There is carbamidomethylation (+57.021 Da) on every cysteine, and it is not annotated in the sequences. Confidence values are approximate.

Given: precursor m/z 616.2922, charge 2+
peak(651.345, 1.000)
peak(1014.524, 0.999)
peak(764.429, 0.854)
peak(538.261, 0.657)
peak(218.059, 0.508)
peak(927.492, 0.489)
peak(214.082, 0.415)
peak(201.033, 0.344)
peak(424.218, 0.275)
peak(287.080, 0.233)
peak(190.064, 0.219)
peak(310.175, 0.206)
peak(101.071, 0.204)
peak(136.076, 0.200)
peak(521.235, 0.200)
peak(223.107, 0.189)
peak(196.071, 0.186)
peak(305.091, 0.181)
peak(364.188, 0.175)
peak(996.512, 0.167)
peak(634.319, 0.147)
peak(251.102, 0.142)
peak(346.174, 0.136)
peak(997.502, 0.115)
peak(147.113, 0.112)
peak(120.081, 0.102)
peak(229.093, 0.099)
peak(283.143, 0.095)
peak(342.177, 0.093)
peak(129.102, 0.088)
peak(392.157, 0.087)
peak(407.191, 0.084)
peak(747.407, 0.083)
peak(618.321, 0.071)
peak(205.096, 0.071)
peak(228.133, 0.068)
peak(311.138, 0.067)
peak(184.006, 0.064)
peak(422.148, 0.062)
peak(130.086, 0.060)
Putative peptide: GCSYLLNNYK (prob. 99%)
Modified residues: only the fixed ones | Molecular formula: C54H82N14O17S | Matched intensity: 82% | Cleavages seen: 8 of 9 | Observed mass: 1230.570 Da
Labelled peaks:
- y(1)-H2O, 129.102
- y(1)-NH3, 130.086
- immonium Y, 136.076
- y(1), 147.113
- a(2), 190.064
- b(2), 218.059
- int. SY-CO, 223.107
- int. LN, 228.133
- int. NN, 229.093
- int. SY, 251.102
- b(3)-H2O, 287.080
- b(3), 305.091
- y(2), 310.175
- int. LNN, 342.177
- int. SYL-H2O, 346.174
- int. SYL, 364.188
- int. NNY, 392.157
- y(3)-NH3, 407.191
- y(3), 424.218
- y(4)-NH3, 521.235
- y(4), 538.261
- y(5)-NH3, 634.319
- y(5), 651.345
- y(6)-NH3, 747.407
- y(6), 764.429
- y(7), 927.492
- y(8)-H2O, 996.512
- y(8)-NH3, 997.502
- y(8), 1014.524

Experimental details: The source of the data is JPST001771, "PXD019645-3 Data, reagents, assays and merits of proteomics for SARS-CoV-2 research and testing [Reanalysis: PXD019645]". Recorded for this sample: material: cells. Digestion was done with trypsin. Instrument | Orbitrap Fusion Lumos.